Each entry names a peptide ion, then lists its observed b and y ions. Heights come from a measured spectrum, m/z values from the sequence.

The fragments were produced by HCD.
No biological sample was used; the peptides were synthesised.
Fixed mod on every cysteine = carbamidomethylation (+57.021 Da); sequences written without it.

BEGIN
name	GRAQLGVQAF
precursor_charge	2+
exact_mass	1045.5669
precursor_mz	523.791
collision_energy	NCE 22
   ProductMz    Abundance        label
======================================
     166.086          460           y1
     214.130           20           b2
     237.123          619           y2
     292.169           20         b6^2
     341.703          210         b7^2
     365.182          230           y3
     405.733          519         b8^2
     413.226           90           b4
     441.251          999         b9^2
     464.250           20           y4
     521.272           30           y5
     526.310          200           b5
     583.331          130           b6
     634.356           40           y6
     682.399          689           b7
     810.458          909           b8
     833.452           10           y8
     881.495          410           b9
END

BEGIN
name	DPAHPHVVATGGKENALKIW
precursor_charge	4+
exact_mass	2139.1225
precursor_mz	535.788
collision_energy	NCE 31
   ProductMz    Abundance        label
======================================
     205.097          786           y1
     213.087          247           b2
     284.124          135           b3
     318.181          640           y2
     328.151          606         b6^2
     377.685          797         b7^2
     406.228           45        y11^3
     421.183          370           b4
     427.219          382         b8^2
     446.276          225           y3
     462.738          247         b9^2
     466.237           34        b14^3
     501.293           45         y8^2
     513.262           67        b10^2
     529.803           45         y9^2
     541.639          123        y15^3
     558.314          281        y10^2
     559.360          157           y4
     570.283           79        b12^2
     573.990          517        y16^3
     608.838          517        y11^2
     619.676          202        y17^3
     630.397           90           y5
     634.331           56        b13^2
     643.355          180        y18^3
     644.356          988        y12^2
     646.018           67        b19^3
     655.295          999           b6
     675.706           34        y19^3
     693.891          415        y13^2
     698.852           45        b14^2
     743.425          135        y14^2
     744.440          146           y6
     754.363          337           b7
     791.392           79        b16^2
     811.954           67        y15^2
     847.934          123        b17^2
     853.432           56           b8
     860.481          180        y16^2
     873.483           67           y7
     911.982           45        b18^2
     924.469           79           b9
    1058.599           22           y9
    1216.668           34          y11
END

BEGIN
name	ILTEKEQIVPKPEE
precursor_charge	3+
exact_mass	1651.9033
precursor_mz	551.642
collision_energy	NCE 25
   ProductMz    Abundance        label
======================================
     148.060          100           y1
     227.175          280           b2
     277.103           10           y2
     300.155           50         y5^2
     328.223           20           b3
     374.156          220           y3
     421.735           40         b7^2
     478.277           50         b8^2
     502.251           30           y4
     527.811           20         b9^2
     598.830           60        y10^2
     599.304          519           y5
     663.351           60        y11^2
     698.372          110           y6
     713.875          999        y12^2
     753.432           20        b13^2
     770.417          280        y13^2
     811.456           30           y7
     842.462           70           b7
     939.515           10           y8
     955.546           80           b8
    1054.614           10           b9
    1068.557           20           y9
END

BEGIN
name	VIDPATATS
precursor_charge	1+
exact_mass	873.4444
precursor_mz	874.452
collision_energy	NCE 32
   ProductMz    Abundance        label
======================================
     207.098          170           y2
     213.160          160           b2
     328.187          460           b3
     379.182          110           y4
     425.239          200           b4
     496.277          240           b5
     547.272          999           y6
     597.324          270           b6
     662.299          100           y7
     668.361          350           b7
     769.409          120           b8
END